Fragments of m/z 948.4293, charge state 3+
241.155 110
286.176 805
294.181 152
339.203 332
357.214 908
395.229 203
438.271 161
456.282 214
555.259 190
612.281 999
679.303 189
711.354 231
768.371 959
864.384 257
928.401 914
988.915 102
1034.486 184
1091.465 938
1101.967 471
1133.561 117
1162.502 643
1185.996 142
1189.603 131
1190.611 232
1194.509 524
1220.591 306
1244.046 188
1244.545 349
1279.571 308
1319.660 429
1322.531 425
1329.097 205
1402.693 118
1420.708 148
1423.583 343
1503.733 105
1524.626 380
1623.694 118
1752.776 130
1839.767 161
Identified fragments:
m/z 286.176: b3
m/z 294.181: y2
m/z 339.203: b4-H2O
m/z 357.214: b4
m/z 395.229: y3
m/z 438.271: b5-H2O
m/z 456.282: b5
m/z 555.259: y4
m/z 612.281: y5
m/z 679.303: PEHSEV internal
m/z 711.354: y6
m/z 768.371: y7
m/z 928.401: y8
m/z 988.915: y17^2
m/z 1091.465: y9
m/z 1101.967: y19^2
m/z 1162.502: y10
m/z 1185.996: y21-NH3^2
m/z 1194.509: y21^2
m/z 1220.591: b12
m/z 1244.046: y22^2
m/z 1244.545: y22^2 M+1
m/z 1319.660: b13
m/z 1322.531: y11
m/z 1329.097: y24^2
m/z 1402.693: b14-H2O
m/z 1420.708: b14
m/z 1423.583: y12
m/z 1503.733: b15-H2O
m/z 1524.626: y13
m/z 1623.694: y14
m/z 1839.767: y16
Suggested sequence: SVVAVGQPEHSEVTTC(cam)AYC(cam)GVGC(cam)TFK
ID confidence: 99%
Backbone bonds with an ion: 20 of 25
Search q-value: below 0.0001
Measured neutral mass: 2842.266 Da
Stretches of unproven order: S1-V2, G6-Q7, P8-E9, S11-E12, F25-K26

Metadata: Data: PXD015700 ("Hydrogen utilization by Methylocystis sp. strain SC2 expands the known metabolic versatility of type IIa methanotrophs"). The biological material was derived from Methylocystis hydrogenophila. Sample conditions: strain: SC2; material: cells. The digestion used trypsin. Recorded on Q Exactive.